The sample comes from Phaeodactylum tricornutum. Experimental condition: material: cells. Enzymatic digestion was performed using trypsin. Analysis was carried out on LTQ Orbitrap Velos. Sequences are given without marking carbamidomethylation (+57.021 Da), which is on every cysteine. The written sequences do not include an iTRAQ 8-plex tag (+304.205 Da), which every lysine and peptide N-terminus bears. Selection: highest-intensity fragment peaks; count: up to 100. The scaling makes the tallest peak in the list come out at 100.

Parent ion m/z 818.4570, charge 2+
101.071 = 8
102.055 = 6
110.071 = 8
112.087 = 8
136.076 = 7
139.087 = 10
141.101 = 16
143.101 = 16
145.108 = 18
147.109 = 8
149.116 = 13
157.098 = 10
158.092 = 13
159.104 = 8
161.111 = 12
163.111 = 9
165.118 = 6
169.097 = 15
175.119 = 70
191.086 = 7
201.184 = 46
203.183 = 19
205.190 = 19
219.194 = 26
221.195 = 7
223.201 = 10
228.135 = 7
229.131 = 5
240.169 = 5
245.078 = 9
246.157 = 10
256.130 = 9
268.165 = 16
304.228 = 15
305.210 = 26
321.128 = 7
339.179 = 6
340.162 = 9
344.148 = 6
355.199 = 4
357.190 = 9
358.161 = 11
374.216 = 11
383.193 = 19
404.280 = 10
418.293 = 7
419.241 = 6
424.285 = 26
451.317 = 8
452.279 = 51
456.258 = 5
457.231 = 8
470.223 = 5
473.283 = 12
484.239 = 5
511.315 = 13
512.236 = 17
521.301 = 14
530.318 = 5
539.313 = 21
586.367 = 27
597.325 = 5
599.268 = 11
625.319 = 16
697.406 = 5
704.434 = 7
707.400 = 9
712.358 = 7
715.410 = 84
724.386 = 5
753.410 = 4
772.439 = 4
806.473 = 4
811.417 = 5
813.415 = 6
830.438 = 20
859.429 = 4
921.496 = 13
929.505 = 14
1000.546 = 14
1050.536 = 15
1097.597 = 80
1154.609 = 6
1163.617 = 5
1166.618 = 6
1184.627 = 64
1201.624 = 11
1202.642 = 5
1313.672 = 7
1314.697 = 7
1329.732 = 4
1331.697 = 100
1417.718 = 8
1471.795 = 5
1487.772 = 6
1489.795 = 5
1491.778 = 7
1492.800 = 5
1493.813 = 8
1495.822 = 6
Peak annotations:
y1 175.12
y2 246.16
y3 374.22
y4 473.28
y5 586.37
y6 715.41
y7 830.44
y8 929.51
y9 1000.55
y10 1097.60
y11 1184.63
b1 452.28
b2 539.31
b4 707.40
b5 806.47
b6 921.50
b7 1050.54
b8 1163.62
y1-17 158.09
y2-17 229.13
y3-17 357.19
y4-17 456.26
y6-18 697.41
y7-17 813.42
y11-18 1166.62
b2-18 521.30
a1 424.29
a2 511.32
internal PA-28 141.10
internal PA 169.10
internal VQ 228.14
internal DE 245.08
internal SPA 256.13
internal PAV 268.17
internal VDE 344.15
internal SPAV 355.20
internal DEL 358.16
internal PAVD 383.19
internal VDEL 457.23
internal PAVDE 512.24
internal PAVDEL 625.32
imm. Q 101.07
imm. E 102.06
imm. R-17 112.09
intact tag 305.21
Putative peptide: FSPAVDELVQAR
Estimated confidence: very high
Chemical formula: C66[13C]7H118N19[15N]O22; Monoisotopic mass: 1634.8935 Da; Mass error: +3.6 ppm; Source protein: Bifunctional aspartokinase (PHATRDRAFT_22113, B7G5P2); Residues: 777-788; Species: Phaeodactylum tricornutum; Observed mass: 1634.899 Da; Order not shown by the fragments: none